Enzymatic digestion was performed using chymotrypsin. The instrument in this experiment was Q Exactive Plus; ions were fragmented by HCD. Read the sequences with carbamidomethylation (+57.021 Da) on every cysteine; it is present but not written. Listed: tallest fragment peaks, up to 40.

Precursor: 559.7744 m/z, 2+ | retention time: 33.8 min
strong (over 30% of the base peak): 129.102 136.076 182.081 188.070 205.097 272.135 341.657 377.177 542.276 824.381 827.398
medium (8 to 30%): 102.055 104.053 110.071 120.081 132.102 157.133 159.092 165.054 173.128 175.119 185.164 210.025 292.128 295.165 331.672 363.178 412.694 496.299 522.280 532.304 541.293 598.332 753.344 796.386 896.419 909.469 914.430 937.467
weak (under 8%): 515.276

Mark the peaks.
y1 182.081; y2 295.165; b4 522.280; b5²⁺ 341.657; b6 753.344; b6²⁺ 377.177; b7 824.381; b7²⁺ 412.694; b8 937.467; a7 796.386; a8 909.469; imm(H) 110.071; imm(Y) 136.076

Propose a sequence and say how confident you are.
RHIDCAAIY
Certainty: 99%

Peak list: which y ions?
y1 and y2.

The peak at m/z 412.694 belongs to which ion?
The peak at m/z 412.694 is the ion b7²⁺, which here means the first 7 residues (RHIDCAA), charge 2+.

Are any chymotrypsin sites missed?
Missed sites: 0.

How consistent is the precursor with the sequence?
m/z (calc) = 559.7742; error = +0.3 ppm.